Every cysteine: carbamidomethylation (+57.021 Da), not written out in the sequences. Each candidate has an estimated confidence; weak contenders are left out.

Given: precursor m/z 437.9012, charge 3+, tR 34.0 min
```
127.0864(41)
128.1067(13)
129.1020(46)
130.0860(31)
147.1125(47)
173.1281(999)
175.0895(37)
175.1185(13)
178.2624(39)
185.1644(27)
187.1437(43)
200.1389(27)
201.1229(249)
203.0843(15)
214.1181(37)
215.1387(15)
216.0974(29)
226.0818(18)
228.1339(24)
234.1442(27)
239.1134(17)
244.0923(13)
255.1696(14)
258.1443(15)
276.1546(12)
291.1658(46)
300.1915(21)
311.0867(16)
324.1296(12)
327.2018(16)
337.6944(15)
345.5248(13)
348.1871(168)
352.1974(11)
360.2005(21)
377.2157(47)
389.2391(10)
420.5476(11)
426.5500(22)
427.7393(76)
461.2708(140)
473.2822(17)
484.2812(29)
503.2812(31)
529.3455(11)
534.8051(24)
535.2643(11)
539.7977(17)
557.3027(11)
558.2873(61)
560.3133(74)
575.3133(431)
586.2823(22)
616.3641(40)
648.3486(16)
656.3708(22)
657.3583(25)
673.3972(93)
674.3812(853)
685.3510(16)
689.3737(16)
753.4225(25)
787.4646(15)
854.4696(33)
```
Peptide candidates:
1. NETLTHLNLEK [probable, 90%]
Mods: none; Chemical formula: C56H94N16O20; Calculated monoisotopic mass: 1310.6830 Da; Intensity explained: 12%; Protein: Protein FAM162A (FAM162A, A0A8I5N7C8)
Matched peaks: 427.7393 = y(7)^2, 377.2157 = y(6)^2, 147.1125 = y(1), 129.1020 = y(1)-H2O, 616.3641 = y(5), 854.4696 = y(7), 130.0860 = y(1)-NH3, 503.2812 = y(4), 484.2812 = y(8)^2, 216.0974 = a(2), 753.4225 = y(6), 534.8051 = y(9)^2, 226.0818 = b(2)-H2O, 258.1443 = y(2)-H2O, 244.0923 = b(2), 276.1546 = y(2), 389.2391 = y(3)

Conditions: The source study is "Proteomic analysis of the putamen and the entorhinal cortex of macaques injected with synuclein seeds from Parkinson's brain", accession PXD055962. Sample details: organism: Papio (baboon). The enzyme used for digestion was trypsin. Setup: Orbitrap Fusion Lumos, HCD.